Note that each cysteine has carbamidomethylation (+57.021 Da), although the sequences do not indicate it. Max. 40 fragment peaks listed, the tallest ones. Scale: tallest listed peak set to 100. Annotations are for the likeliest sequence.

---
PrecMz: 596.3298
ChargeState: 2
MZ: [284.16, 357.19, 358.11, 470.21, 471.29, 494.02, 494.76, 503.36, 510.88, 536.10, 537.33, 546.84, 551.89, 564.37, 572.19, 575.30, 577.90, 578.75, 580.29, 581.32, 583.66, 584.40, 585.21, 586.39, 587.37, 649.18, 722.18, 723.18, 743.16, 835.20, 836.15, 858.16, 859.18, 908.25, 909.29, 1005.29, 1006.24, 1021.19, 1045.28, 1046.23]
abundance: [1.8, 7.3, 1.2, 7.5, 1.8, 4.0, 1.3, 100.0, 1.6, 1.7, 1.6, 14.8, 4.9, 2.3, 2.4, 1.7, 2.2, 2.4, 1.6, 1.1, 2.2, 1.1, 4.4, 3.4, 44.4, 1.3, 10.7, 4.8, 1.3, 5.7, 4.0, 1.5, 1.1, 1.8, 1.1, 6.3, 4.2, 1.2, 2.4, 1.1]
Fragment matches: 357.19 -> y(3), 358.11 -> y(3) isotope, 503.36 -> y(8)++, 546.84 -> y(9)++, 585.21 -> y(5), 587.37 -> parent-H2O++, 722.18 -> b(6) or y(6), 835.20 -> b(7), 1005.29 -> y(8), 1006.24 -> y(8) isotope, 1045.28 -> b(9), 1046.23 -> b(9) isotope
Match: VSPWHDIPLK (confident, 99%)
PTMs: none
Elemental formula: C57H86N14O14
Calculated mass: 1190.6448 Da
Backbone bonds with an ion: 5 of 9
Protein's organism: Ceratopteris richardii
Residues the ladder does not order: P3-H5, D6-I7, P8-L9

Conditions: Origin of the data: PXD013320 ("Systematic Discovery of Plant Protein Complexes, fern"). Species sampled: Ceratopteris richardii. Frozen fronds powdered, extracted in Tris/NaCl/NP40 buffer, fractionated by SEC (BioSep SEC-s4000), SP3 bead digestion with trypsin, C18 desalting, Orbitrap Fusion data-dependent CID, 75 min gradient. Sample conditions: run type: fraction series; material: frond extract; extract: native extract, size exclusion chromatography. Cleavage enzyme: trypsin. Spectrometer: Orbitrap Fusion. Low-resolution MS/MS; allow 0.5 m/z on fragment masses.